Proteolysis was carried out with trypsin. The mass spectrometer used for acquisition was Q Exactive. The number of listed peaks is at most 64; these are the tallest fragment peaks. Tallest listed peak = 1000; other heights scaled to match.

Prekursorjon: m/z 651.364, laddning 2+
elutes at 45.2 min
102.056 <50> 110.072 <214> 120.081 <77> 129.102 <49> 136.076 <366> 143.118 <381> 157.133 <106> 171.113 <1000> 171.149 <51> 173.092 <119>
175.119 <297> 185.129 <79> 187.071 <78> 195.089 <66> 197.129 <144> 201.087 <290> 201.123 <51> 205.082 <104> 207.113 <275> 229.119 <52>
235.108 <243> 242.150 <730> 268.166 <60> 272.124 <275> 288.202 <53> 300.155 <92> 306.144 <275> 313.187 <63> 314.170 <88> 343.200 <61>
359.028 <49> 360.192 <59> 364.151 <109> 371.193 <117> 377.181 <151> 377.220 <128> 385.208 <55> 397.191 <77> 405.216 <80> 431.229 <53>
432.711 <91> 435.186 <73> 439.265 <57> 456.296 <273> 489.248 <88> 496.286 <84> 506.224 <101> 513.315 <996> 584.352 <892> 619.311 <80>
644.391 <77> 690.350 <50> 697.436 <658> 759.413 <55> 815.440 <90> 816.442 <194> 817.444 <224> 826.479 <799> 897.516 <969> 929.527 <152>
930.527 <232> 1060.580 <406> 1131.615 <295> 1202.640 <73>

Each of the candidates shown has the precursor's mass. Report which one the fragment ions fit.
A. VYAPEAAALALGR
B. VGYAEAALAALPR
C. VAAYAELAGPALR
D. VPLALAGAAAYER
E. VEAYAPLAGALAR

C

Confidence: almost certain, 99%
Ion assignments: 175.119 is y1; 288.202 is y2; 456.296 is y4; 513.315 is y5; 584.352 is y6; 697.436 is y7; 826.479 is y8; 897.516 is y9; 1060.580 is y10; 1131.615 is y11; 171.113 is b2; 242.150 is b3; 405.216 is b4; 439.265 is y4-17; 496.286 is y5-17; 143.118 is a2; 377.220 is a4; 157.133 is LA-28 internal; 173.092 is AE-28 internal; 185.129 is LA internal; 201.087 is AE internal; 207.113 is AY-28 internal; 235.108 is AY internal; 306.144 is AAY internal; 314.170 is AEL internal; 364.151 is YAE internal; 371.193 is ELAG internal; 377.181 is AAYA internal; 385.208 is AELA internal; 435.186 is AYAE internal; 102.056 is immonium E; 136.076 is immonium Y